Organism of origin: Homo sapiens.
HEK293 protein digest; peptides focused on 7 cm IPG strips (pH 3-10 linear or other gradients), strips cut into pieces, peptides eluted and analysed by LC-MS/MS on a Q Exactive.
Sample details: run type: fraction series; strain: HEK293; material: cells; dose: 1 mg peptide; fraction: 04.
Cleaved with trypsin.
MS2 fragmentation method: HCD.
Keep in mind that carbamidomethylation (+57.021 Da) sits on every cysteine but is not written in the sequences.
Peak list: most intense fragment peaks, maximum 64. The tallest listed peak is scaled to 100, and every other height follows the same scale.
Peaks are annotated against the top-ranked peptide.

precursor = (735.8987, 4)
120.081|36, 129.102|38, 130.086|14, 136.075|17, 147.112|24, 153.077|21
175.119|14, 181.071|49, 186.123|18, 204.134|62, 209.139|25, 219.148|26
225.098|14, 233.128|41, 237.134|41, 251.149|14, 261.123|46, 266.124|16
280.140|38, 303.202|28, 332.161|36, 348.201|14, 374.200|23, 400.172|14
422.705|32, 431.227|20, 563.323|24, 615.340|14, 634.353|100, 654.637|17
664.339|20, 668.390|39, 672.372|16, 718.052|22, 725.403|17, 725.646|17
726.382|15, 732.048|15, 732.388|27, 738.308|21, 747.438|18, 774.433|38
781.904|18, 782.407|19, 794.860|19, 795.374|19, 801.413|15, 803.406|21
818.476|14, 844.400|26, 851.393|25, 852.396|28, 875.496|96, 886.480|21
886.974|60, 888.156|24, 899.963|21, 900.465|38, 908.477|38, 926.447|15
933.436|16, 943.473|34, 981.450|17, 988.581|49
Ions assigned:
ion	m/z
y1	147.112
y2	204.134
y3	303.202
y6	634.353
y7	747.438
y8	818.476
y9	875.496
y10	988.581
y11++	563.323
y13++	668.390
y15++	774.433
y17++	886.480
b1	181.071
b2	280.140
b7	844.400
b7++	422.705
b8	943.473
b14++	803.406
b16++	908.477
b20+++	732.048
y1-H2O	129.102
y1-NH3	130.086
y2-H2O	186.123
b8-NH3	926.447
b16-NH3++	899.963
a1	153.077
internal VH-CO	209.139
internal SH	225.098
internal PY-CO	233.128
internal VH	237.134
internal LH	251.149
internal PY	261.123
internal HQ	266.124
internal PYA	332.161
internal PLH	348.201
internal PYAV	431.227
imm Y	136.075
b20+++ isotope	732.388
b16-NH3++ isotope	900.465
Proposed sequence: [+43.0058]-HVHQIDAVLLSHPDPLHLGALPYAVGK - 0.99
Modifications: carbamylation on the N-terminus
Calculated mass: 2939.5770 Da
Bonds covered: 16 of 26
Neutral mass: 2939.566 Da